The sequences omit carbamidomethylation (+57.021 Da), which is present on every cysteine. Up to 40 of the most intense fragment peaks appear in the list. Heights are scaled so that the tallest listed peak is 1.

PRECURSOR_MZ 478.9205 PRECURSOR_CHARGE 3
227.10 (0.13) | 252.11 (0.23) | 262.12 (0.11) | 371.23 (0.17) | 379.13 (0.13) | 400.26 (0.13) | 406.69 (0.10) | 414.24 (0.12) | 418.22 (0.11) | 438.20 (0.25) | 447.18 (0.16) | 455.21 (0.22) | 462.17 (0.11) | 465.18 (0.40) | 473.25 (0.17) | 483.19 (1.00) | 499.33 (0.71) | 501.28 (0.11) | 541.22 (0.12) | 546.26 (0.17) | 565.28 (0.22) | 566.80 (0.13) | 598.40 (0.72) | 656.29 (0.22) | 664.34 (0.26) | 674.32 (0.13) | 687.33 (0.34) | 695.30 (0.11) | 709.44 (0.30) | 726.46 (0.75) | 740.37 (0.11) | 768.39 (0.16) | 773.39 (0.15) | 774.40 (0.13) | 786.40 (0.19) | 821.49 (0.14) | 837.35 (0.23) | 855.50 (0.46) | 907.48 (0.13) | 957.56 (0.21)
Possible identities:
* NHGSSPEQVVRPK, 0.99
Calculated mass: 1433.7375 Da
Matched intensity: 55%
Bond coverage: 7 of 12
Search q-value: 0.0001
Protein match: E3 ubiquitin-protein ligase Praja-2 (PJA2, O43164)
Taxon: Homo sapiens
Neutral mass: 1433.740 Da
What each peak is:
227.10 (0.13) internal PE | 252.11 (0.23) b2 | 262.12 (0.11) ? | 371.23 (0.17) ? | 379.13 (0.13) b4-NH3 | 400.26 (0.13) y3 | 406.69 (0.10) ? | 414.24 (0.12) ? | 418.22 (0.11) ? | 438.20 (0.25) ? | 447.18 (0.16) ? | 455.21 (0.22) ? | 462.17 (0.11) ? | 465.18 (0.40) b5-H2O | 473.25 (0.17) prec-NH3(3+) | 483.19 (1.00) b5 | 499.33 (0.71) y4 | 501.28 (0.11) ? | 541.22 (0.12) ? | 546.26 (0.17) ? | 565.28 (0.22) ? | 566.80 (0.13) ? | 598.40 (0.72) y5 | 656.29 (0.22) ? | 664.34 (0.26) ? | 674.32 (0.13) ? | 687.33 (0.34) ? | 695.30 (0.11) ? | 709.44 (0.30) y6-NH3 | 726.46 (0.75) y6 | 740.37 (0.11) ? | 768.39 (0.16) ? | 773.39 (0.15) ? | 774.40 (0.13) ? | 786.40 (0.19) ? | 821.49 (0.14) ? | 837.35 (0.23) b8 | 855.50 (0.46) y7 | 907.48 (0.13) ? | 957.56 (0.21) ?

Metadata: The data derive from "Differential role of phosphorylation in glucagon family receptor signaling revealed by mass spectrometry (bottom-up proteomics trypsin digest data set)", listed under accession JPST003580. Species of origin: Homo sapiens. The study asks which C-terminal tail residues of glucagon-family class B1 GPCRs (GCGR, GIPR, GLP-1R) become phosphorylated after agonist stimulation. In this bottom-up dataset, HEK293-derived cells transiently expressing FLAG-tagged GCGR or GIPR were stimulated for 10 min with 1 µM native peptide agonist or DMSO vehicle. In a further GCGR experiment, cells were treated with a biotinylated agonist or antagonist and the receptor was enriched on streptavidin. Receptors were immunoprecipitated or enriched and digested with trypsin for phosphopeptide quantification. Sample details: strain: FreeStyle 293-F; material: cells; treatment: GIP (1-42); dose: 1 µM; time: 10 min. Proteolysis was carried out with trypsin.